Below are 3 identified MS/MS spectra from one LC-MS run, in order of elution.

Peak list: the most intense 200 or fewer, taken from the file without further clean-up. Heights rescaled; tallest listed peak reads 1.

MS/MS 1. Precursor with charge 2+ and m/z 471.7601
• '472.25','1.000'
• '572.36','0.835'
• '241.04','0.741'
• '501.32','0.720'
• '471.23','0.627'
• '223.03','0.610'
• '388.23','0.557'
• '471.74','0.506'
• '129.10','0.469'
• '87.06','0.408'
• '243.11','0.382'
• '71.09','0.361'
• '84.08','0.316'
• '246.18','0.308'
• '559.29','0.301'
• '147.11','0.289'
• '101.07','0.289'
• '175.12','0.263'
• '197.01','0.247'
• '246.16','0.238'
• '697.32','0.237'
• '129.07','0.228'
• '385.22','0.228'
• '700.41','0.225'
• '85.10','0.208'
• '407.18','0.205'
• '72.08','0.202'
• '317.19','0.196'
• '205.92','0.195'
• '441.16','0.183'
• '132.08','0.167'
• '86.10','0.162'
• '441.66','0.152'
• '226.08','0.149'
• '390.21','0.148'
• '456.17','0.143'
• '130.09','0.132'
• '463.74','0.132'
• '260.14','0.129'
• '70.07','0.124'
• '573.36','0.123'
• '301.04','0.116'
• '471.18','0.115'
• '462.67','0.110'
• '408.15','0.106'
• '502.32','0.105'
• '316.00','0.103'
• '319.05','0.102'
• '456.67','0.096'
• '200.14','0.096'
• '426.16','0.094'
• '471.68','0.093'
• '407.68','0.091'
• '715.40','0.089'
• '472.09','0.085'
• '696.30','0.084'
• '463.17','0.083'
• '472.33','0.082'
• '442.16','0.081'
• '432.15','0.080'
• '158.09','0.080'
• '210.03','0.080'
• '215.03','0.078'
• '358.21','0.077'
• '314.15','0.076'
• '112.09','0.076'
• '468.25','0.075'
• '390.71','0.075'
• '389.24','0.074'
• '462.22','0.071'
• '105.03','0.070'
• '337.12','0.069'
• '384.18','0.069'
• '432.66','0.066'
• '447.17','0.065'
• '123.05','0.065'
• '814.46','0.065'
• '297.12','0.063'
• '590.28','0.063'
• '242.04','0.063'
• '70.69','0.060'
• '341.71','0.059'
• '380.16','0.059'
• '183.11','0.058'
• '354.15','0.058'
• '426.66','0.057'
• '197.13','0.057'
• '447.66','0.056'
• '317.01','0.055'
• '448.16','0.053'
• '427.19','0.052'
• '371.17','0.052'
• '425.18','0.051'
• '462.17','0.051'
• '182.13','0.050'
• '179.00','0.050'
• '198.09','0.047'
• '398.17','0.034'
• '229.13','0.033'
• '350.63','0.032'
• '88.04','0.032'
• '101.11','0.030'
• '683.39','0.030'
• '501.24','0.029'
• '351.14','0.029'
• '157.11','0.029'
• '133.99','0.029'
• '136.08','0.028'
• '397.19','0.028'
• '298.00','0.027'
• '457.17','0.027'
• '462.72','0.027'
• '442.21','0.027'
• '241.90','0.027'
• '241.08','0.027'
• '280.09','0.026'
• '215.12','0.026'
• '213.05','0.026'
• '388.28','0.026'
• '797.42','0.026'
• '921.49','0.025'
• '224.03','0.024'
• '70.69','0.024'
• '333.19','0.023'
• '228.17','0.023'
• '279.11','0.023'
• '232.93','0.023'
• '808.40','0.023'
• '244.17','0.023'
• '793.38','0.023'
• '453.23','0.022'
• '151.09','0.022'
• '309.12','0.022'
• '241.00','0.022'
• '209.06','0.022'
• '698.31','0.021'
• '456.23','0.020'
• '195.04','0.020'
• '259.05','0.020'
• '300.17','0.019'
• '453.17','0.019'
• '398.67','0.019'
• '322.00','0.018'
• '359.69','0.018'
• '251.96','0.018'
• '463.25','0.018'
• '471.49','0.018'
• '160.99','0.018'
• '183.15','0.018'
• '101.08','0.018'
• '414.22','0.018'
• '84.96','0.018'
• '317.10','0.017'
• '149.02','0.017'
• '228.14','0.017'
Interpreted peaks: 175.12 y1, 246.16 y2, 317.19 y3, 388.23 y4, 501.32 y5, 572.36 y6, 700.41 y7, 814.46 y8, 129.07 b2, 243.11 b3, 371.17 b4, 442.21 b5, 157.11 y1-H2O, 158.09 y1-NH3, 229.13 y2-NH3, 300.17 y3-NH3, 683.39 y7-NH3, 797.42 y8-NH3, 226.08 b3-NH3, 354.15 b4-NH3, 425.18 b5-NH3, 101.07 a2, 215.12 a3, 414.22 a5, 463.25 parent-NH3++, 314.15 internal ANQ, 86.10 L/I immonium, 87.06 N immonium, 112.09 R-NH3 immonium, 389.24 y4 13C, 502.32 y5 13C, 573.36 y6 13C
Match: GANQALAAAR
How sure: 0.99

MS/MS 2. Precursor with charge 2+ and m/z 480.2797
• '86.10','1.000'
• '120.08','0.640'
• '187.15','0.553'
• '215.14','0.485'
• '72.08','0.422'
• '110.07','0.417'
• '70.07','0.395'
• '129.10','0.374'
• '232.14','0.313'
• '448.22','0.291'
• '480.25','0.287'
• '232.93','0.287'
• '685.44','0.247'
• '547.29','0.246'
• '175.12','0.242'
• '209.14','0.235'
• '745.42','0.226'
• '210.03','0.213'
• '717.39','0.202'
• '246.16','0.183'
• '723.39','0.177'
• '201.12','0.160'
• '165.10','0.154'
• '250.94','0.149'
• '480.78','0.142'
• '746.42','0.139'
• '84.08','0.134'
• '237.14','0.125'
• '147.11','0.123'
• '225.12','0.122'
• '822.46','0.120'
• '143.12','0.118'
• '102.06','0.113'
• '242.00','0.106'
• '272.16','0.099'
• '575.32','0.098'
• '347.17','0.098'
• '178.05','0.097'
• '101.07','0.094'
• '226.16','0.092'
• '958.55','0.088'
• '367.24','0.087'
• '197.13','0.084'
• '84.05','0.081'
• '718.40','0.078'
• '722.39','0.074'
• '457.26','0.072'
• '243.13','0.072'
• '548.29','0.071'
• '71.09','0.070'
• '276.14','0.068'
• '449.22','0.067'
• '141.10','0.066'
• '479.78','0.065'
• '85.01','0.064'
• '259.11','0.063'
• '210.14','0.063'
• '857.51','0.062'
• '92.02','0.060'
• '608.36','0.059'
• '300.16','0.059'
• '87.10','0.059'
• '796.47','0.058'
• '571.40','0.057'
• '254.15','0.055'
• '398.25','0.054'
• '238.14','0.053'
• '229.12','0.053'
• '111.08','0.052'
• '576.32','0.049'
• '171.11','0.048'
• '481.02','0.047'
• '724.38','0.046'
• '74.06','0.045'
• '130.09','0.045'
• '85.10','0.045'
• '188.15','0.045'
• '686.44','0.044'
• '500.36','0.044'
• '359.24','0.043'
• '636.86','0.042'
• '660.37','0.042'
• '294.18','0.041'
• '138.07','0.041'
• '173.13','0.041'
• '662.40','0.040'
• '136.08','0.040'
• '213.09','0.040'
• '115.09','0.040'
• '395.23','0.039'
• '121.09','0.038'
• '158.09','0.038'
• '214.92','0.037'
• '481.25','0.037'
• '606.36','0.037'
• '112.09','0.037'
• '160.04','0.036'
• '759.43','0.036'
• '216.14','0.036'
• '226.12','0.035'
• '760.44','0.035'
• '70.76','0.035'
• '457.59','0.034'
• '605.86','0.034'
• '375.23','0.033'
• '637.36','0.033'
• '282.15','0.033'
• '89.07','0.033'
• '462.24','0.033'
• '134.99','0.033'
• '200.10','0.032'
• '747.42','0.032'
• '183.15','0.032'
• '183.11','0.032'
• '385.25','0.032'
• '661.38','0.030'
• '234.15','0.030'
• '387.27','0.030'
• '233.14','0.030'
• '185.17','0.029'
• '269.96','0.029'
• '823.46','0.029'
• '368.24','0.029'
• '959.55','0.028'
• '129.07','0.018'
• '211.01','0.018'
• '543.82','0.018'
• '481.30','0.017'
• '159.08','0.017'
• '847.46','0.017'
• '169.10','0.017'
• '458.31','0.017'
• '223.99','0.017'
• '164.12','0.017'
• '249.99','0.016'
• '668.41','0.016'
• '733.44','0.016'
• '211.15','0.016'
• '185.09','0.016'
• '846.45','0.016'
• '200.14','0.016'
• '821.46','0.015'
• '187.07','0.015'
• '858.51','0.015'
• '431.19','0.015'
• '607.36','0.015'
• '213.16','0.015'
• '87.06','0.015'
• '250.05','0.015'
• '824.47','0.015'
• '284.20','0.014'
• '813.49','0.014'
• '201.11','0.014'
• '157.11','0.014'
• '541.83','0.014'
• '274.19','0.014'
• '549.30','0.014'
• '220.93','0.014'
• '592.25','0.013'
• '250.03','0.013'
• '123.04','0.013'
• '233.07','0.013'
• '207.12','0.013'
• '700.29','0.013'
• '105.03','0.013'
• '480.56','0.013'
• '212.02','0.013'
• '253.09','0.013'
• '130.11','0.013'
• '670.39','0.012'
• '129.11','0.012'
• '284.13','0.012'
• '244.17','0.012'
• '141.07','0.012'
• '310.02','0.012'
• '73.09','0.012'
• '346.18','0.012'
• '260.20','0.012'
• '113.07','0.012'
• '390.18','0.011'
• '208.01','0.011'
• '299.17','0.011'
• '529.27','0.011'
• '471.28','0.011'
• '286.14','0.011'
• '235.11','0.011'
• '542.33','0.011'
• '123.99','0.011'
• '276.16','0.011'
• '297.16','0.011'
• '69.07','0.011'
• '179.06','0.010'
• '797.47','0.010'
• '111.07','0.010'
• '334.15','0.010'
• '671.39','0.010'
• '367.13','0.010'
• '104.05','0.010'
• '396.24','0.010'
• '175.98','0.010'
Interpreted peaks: 175.12 y1, 246.16 y2, 462.24 y4, 575.32 y5, 745.42 y7, 215.14 b2, 272.16 b3, 385.25 b4, 157.11 y1-H2O, 158.09 y1-NH3, 670.39 y6-H2O, 197.13 b2-H2O, 254.15 b3-H2O, 367.24 b4-H2O, 74.06 a1, 187.15 a2, 244.17 a3, 471.28 parent-H2O++, 284.20 internal LGI, 86.10 L/I immonium, 112.09 R-NH3 immonium, 129.11 R immonium, 87.10 L/I immonium 13C, 188.15 a2 13C, 216.14 b2 13C, 368.24 b4-H2O 13C, 576.32 y5 13C, 671.39 y6-H2O 13C, 746.42 y7 13C, 747.42 y7 13C2
Match: TLGIITDAR
How sure: 0.98

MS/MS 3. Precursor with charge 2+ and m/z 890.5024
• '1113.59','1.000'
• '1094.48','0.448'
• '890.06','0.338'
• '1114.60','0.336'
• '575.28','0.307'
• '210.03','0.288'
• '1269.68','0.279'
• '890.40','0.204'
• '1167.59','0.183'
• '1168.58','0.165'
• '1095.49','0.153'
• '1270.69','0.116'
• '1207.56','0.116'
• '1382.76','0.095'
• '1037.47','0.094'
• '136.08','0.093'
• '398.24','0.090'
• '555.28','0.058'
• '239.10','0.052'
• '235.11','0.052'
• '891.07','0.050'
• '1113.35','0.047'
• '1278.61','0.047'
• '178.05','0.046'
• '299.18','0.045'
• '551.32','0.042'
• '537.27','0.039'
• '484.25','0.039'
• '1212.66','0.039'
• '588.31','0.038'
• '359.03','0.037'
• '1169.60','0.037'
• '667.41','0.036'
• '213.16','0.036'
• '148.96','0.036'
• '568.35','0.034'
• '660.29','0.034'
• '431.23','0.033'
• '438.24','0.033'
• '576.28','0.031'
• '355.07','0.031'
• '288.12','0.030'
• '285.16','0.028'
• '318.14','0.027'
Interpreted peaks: 588.31 y5, 1113.59 y10, 1212.66 y11, 1269.68 y12, 1382.76 y13, 213.16 b2, 398.24 b4, 568.35 b6, 667.41 b7, 551.32 b6-NH3, 285.16 internal VNA, 1114.60 y10 13C, 1270.69 y12 13C
Match: LVNALGVPVTVEGIENR
How sure: 0.90

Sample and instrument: Enzymatic digestion was performed using trypsin. Which instrument? Q Exactive.